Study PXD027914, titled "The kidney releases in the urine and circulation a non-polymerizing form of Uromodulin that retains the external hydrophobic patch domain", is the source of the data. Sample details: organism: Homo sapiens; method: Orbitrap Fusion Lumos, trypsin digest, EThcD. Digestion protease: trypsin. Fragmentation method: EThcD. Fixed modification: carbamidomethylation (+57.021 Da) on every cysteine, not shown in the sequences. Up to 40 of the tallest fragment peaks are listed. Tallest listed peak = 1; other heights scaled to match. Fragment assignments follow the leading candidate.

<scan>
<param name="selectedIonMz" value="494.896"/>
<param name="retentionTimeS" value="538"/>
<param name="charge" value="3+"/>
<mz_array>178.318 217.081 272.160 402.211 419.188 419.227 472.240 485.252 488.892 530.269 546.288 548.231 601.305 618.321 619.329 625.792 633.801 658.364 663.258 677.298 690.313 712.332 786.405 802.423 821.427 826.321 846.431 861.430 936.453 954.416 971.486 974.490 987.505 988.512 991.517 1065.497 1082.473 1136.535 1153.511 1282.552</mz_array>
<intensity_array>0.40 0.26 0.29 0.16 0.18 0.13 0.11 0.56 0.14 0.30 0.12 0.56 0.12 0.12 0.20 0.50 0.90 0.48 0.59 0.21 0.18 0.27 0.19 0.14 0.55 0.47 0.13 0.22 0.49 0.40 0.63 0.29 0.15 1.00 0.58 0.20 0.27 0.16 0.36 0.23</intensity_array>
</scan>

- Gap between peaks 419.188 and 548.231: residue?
  The residue matching the gap of 129.043 is glutamate (E), residue mass 129.043.

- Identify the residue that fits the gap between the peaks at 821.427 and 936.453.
  Taking the difference yields 115.026, in agreement with aspartate (D), residue mass 115.027.

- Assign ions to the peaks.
  633.80: y11++; 663.26: c6; 548.23: c5; 821.43: z7; 625.79: z11++; 936.45: z8; 658.36: z6; 826.32: c7; 954.42: c8; 1153.51: c10; 530.27: z5; 1082.47: c9; 217.08: b2; 1282.55: c11; 677.30: c12++; 1065.50: z9; 690.31: z12++; 419.19: c4; 402.21: z4; 1136.54: z10; 488.89: prec-H2O+++; 419.23: y7++; 546.29: y5

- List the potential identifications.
  SENAEDYKQAEAK
Probability: 99%